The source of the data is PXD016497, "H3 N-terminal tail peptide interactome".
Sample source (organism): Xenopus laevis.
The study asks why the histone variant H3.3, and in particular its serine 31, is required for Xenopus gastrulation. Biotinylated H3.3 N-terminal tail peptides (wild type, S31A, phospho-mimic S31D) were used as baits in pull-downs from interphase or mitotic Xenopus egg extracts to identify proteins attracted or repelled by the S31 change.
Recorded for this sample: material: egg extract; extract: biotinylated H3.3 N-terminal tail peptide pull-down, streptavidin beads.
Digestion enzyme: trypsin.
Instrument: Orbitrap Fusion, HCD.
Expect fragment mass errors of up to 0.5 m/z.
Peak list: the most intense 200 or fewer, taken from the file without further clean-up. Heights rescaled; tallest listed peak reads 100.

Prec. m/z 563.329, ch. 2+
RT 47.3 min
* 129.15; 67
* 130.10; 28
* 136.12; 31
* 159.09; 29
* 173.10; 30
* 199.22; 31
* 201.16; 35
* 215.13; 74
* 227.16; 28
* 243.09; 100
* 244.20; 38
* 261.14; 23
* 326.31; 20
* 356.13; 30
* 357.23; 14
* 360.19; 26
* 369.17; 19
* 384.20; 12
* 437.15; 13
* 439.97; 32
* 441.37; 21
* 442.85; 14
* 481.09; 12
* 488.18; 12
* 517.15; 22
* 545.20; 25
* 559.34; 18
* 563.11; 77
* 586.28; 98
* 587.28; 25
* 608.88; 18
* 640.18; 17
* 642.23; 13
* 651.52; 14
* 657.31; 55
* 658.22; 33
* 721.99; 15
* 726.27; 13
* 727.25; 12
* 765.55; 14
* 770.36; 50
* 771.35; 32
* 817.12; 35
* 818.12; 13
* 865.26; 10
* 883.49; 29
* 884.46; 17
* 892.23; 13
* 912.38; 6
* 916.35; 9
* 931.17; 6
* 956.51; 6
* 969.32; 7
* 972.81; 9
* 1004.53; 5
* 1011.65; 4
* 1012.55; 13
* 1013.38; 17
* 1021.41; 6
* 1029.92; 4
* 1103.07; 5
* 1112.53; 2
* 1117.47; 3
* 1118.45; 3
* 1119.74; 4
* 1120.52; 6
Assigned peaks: 261.14 (y2 +NK), 360.19 (y3 +V), 586.28 (y5 +PE), 657.31 (y6 +A), 770.36 (y7 +L), 883.49 (y8 +I), 1012.55 (y9 +E), 243.09 (b2 +IE), 356.13 (b3 +I), 129.15 (y1-H2O), 215.13 (a2), 441.37 (a4), 587.28 (y5 M+1), 771.35 (y7 M+1), 884.46 (y8 M+1)
Matches:
- IEILAPEVNK, near certain
Modified residues: none; Molecular formula: C51H88N12O16; Theoretical neutral mass: 1124.6441 Da; Protein: Pre-mRNA-splicing factor 18 (prpf18, Q5EAV6); Location: 112-121; Organism: Xenopus laevis; Measured neutral mass: 1124.643 Da